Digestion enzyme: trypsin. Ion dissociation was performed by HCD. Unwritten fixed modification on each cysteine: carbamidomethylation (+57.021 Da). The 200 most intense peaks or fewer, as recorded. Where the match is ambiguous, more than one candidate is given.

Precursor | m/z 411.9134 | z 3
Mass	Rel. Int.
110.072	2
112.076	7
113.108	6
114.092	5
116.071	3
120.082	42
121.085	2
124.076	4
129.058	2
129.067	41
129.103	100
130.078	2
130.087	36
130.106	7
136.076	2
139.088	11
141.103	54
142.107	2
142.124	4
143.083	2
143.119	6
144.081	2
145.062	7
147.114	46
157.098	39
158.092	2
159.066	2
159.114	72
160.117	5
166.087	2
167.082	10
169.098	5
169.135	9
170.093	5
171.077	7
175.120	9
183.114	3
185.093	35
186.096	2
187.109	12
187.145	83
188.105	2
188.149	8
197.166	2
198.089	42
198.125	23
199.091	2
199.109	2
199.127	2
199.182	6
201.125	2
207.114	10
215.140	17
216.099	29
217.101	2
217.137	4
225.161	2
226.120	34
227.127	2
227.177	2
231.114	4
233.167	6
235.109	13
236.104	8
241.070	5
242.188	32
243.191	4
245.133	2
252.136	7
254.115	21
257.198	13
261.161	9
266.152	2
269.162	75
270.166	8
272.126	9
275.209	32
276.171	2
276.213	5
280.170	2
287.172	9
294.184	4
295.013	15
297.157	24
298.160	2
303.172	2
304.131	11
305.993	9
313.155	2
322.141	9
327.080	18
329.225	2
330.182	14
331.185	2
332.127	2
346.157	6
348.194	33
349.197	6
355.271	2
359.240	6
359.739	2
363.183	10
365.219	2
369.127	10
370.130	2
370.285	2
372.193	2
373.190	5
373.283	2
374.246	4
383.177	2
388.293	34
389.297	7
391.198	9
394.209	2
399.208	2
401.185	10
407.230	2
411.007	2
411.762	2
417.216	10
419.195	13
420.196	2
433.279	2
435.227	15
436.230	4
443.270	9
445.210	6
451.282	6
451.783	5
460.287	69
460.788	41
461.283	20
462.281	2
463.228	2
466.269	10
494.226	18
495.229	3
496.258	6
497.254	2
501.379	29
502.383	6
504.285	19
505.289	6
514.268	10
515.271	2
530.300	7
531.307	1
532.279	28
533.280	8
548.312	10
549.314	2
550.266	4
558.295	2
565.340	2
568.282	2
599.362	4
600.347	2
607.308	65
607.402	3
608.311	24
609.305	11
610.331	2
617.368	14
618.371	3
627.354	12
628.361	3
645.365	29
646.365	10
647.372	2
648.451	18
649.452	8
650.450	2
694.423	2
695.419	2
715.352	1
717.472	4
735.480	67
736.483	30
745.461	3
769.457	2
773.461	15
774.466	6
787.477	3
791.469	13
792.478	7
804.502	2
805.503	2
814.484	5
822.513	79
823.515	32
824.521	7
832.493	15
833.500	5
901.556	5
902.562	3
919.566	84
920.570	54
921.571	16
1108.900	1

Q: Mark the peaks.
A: [(120.082, "immonium F"), (121.085, "immonium F M+1"), (129.067, "b2"), (129.103, "y1-H2O"), (130.087, "y1-NH3"), (130.106, "y1-H2O M+1"), (147.114, "y1"), (188.105, "a3"), (198.089, "b3-H2O"), (199.091, "b3-H2O M+1"), (216.099, "b3"), (217.101, "b3 M+1"), (254.115, "internal PSS-H2O"), (257.198, "y2-H2O"), (272.126, "internal PSS"), (275.209, "y2"), (276.213, "y2 M+1"), (297.157, "b4-H2O"), (298.160, "b4-H2O M+1"), (304.131, "internal SSF-H2O"), (322.141, "internal SSF"), (330.182, "internal SFL-H2O"), (331.185, "internal SFL-H2O M+1"), (348.194, "internal SFL"), (349.197, "internal SFL M+1"), (355.271, "internal LLK"), (359.240, "y6-H2O^2+"), (359.739, "y6-H2O^2+ M+1"), (370.285, "y3-H2O"), (374.246, "internal FLL"), (388.293, "y3"), (389.297, "y3 M+1"), (394.209, "b5-H2O"), (419.195, "internal PSSF"), (420.196, "internal PSSF M+1"), (435.227, "internal SSFL"), (436.230, "internal SSFL M+1"), (451.282, "y8-H2O^2+"), (451.783, "y8-H2O^2+ M+1"), (460.287, "y8^2+"), (460.788, "y8^2+ M+1"), (501.379, "y4"), (502.383, "y4 M+1"), (532.279, "internal PSSFL"), (533.280, "internal PSSFL M+1"), (568.282, "b7-H2O"), (617.368, "parent^2+"), (645.365, "internal PSSFLL"), (646.365, "internal PSSFLL M+1"), (647.372, "internal PSSFLL M+2"), (648.451, "y5"), (649.452, "y5 M+1"), (650.450, "y5 M+2"), (715.352, "b8-H2O"), (717.472, "y6-H2O"), (735.480, "y6"), (736.483, "y6 M+1"), (804.502, "y7-H2O"), (805.503, "y7-H2O M+1"), (822.513, "y7"), (823.515, "y7 M+1"), (824.521, "y7 M+2"), (901.556, "y8-H2O"), (902.562, "y8-H2O M+1"), (919.566, "y8"), (920.570, "y8 M+1"), (921.571, "y8 M+2")]

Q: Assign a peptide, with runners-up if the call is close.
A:
  AGSVPSSFLLKK	almost certain